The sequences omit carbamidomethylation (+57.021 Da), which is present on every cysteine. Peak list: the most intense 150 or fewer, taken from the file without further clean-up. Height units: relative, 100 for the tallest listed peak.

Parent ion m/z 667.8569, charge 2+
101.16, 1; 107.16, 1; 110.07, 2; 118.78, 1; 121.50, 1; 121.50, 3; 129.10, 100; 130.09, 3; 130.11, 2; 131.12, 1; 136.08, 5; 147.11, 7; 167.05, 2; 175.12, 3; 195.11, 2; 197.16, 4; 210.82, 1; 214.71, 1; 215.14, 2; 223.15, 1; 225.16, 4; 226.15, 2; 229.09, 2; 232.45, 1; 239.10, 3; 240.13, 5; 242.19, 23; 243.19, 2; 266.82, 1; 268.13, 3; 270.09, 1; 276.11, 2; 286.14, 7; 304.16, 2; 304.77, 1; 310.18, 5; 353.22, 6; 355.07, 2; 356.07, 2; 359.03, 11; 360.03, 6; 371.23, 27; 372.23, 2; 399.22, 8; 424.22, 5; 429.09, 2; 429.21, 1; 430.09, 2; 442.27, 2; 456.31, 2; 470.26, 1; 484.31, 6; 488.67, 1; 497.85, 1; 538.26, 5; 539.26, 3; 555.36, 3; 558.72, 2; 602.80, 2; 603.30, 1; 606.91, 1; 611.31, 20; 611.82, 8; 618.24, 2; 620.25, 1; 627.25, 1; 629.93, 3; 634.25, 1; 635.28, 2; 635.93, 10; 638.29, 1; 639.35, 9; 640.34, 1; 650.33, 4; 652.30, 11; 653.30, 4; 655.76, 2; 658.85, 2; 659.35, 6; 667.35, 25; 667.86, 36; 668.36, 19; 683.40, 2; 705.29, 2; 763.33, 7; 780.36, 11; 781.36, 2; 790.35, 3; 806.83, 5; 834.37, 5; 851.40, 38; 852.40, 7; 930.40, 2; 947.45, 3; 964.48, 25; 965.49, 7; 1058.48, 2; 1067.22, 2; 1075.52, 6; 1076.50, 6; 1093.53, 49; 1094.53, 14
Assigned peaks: 129.10 is y1-H2O, 1093.53 is y9, 851.40 is y7, 667.86 is parent++, 371.23 is b3, 964.48 is y8, 242.19 is b2, 611.31 is y10++, 668.36 is parent++ 13C, 1094.53 is y9 13C, 780.36 is y6, 652.30 is y5, 611.82 is y10++ 13C, 399.22 is b7++, 852.40 is y7 13C, 147.11 is y1, 965.49 is y8 13C, 763.33 is y6-NH3, 1075.52 is y9-H2O, 1076.50 is y9-NH3, 353.22 is b3-H2O, 484.31 is b4, 538.26 is y4, 310.18 is y2, 136.08 is imm. Y, 834.37 is y7-NH3, 424.22 is y3, 225.16 is b2-NH3, 130.09 is y1-NH3, 539.26 is y4 13C, 947.45 is y8-NH3, 602.80 is y10-NH3++, 372.23 is b3 13C, 635.28 is y5-NH3, 658.85 is parent-H2O++, 683.40 is b6, 229.09 is int(NN), 130.11 is y1-H2O 13C, 442.27 is int(KEIA), 243.19 is b2 13C, 603.30 is y10-NH3++ 13C
Call: LKEIAQNNNYK, probability 0.99
Modified residues: none | Chemical formula: C58H95N17O19 | Monoisotopic mass: 1333.6990 Da | Precursor error: +0.2 ppm | Share of listed intensity explained: 73% | Cleavages seen: 10 of 10 | Observed mass: 1333.699 Da

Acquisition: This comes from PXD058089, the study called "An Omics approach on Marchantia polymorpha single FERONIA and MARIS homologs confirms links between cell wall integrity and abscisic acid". The material is from Marchantia polymorpha. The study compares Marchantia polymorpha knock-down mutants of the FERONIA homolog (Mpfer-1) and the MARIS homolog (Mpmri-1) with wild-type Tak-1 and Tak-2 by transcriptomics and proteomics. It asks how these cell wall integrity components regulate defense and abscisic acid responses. Sample conditions: run type: fraction series; material: thallus with rhizoids; pooled conditions: Tak-1, Tak-2, Mpfer-1, Mpmri-1; extract: strong cation exchange fractionation; fraction: SCX fraction 8. Digested with trypsin. Acquisition: HCD on Q Exactive Plus.